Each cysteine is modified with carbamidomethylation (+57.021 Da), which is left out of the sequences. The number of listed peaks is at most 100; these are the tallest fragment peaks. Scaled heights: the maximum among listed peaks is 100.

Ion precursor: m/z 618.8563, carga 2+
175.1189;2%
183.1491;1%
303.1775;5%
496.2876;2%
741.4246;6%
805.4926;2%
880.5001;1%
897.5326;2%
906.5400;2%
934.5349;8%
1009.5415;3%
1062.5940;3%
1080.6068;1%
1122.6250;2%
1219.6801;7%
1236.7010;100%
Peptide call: PLERPVIEQR [very high]
Modifications: none | Peptide ends: one end was not made by the enzyme
Peaks accounted for:
175.12 → y1
183.15 → a2
303.18 → y2
496.29 → b4
741.42 → y6
805.49 → b7
880.50 → y7-NH3
897.53 → y7
906.54 → a8
934.53 → b8
1009.54 → y8-NH3
1062.59 → b9
1122.63 → y9-NH3
1236.70 → p

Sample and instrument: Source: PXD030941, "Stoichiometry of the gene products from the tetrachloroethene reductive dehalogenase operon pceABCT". enzyme=trypsin. Spectra were acquired on Orbitrap Exploris 480.